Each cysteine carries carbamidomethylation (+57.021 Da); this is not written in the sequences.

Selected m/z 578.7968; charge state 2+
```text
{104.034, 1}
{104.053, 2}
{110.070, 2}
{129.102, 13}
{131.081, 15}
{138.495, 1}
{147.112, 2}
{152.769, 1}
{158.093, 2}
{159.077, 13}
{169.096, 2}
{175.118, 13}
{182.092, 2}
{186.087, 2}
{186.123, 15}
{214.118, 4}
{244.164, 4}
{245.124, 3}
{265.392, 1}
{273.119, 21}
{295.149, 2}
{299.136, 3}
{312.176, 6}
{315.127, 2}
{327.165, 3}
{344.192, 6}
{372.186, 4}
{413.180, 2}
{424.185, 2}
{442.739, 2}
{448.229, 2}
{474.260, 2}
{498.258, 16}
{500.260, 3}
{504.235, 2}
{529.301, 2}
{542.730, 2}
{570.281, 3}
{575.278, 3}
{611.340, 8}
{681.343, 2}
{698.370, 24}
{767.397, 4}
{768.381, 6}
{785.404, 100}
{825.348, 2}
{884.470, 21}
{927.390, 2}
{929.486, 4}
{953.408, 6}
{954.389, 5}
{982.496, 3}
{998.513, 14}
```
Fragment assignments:
| m/z | ion |
|---|---|
| 175.118 | y1+ |
| 312.176 | y2+ |
| 498.258 | y3+ |
| 611.340 | y4+ |
| 698.370 | y5+ |
| 785.404 | y6+ |
| 884.470 | y7+ |
| 442.739 | y7++ |
| 998.513 | y8+ |
| 159.077 | b2+ |
| 273.119 | b3+ |
| 372.186 | b4+ |
| 158.093 | y1-NH3+ |
| 295.149 | y2-NH3+ |
| 681.343 | y5-NH3+ |
| 767.397 | y6-H2O+ |
| 768.381 | y6-NH3+ |
| 131.081 | a2+ |
| 245.124 | a3+ |
| 344.192 | a4+ |
| 570.281 | parent-NH3++ |
| 186.087 | internal-AN |
| 186.123 | internal-NV-CO |
| 214.118 | internal-NV |
| 110.070 | imm H |
Suggested sequence: SANVSSIWHR
Certainty: 99%
Could also be: nothing close
Mods: none
Calculated mass: 1155.5785 Da
Intensity explained: 79%
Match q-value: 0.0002
Neutral mass: 1155.579 Da
Order not fixed by the main ion series: S1-A2

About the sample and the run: Experimental condition: material: cells. Digest: trypsin. Acquisition was done on Orbitrap Fusion Lumos.